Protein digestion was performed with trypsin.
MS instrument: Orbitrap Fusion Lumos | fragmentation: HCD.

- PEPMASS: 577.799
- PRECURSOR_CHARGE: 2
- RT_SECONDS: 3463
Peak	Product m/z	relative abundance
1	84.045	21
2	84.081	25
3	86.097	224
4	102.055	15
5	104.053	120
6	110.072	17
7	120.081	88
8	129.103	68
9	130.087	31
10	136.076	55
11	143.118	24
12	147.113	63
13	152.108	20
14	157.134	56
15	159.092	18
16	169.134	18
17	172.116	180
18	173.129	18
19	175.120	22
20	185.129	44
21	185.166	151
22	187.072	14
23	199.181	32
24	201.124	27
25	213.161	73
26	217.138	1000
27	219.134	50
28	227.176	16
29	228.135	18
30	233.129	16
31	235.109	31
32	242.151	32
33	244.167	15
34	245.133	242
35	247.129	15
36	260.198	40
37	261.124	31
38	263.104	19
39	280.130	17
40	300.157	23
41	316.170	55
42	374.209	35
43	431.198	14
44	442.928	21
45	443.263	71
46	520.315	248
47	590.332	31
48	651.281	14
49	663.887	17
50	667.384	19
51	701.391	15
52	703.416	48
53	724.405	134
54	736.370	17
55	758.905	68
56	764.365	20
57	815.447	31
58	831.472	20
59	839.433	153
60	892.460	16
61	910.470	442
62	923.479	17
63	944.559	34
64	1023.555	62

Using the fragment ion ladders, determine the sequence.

With a charge of 2+, the precursor at m/z 577.799 amounts to 1153.583 Da as a neutral molecule.

The y series goes from the C-terminus, and its starting value is water plus a proton (19.018):
y1 147.113: +128.095 = K
y2 260.198: +113.085 = L/I
y4 520.315: +260.117 = a gap that could be L/I + M(+15.99), or P + Y
y5 667.384: +147.069 = F
y6 724.405: +57.021 = G
y7 839.433: +115.028 = D
y8 910.470: +71.037 = A
y9 1023.555: +113.085 = L/I
Spacing between the final y ion and MH+: 131.04 = M

The b ladder begins at 1.007 (a proton) and is read from the N-terminus:
b2 245.133: +244.126 = a gap that could be F + P, or L/I + M
b3 316.170: +71.037 = A
b4 431.198: +115.028 = D

These singly charged ions give only part of the sequence: MLADGF[gap 260.117]LK. Mass does not tell L from I, so L stands for either.

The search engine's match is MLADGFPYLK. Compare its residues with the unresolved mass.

260.117 = PY (calculated 260.116)
The peptide's calculated mass is 1153.584 Da.

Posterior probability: 0.99
Fragment assignments: 217.138 a2 | 910.470 y8 | 520.315 y4 | 245.133 b2 | 86.097 imm(L/I) | 839.433 y7 | 724.405 y6 | 104.053 imm(M) | 120.081 imm(F) | 129.103 y1-18 | 147.113 y1 | 1023.555 y9 | 157.134 LA-28 internal | 136.076 imm(Y) | 316.170 b3 | 185.129 LA internal | 260.198 y2 | 374.209 PYL internal | 130.087 y1-17 | 261.124 PY internal | 84.081 imm(K-17) | 300.157 LAD internal | 667.384 y5 | 233.129 PY-28 internal | 892.460 y8-18 | 187.072 AD internal | 431.198 b4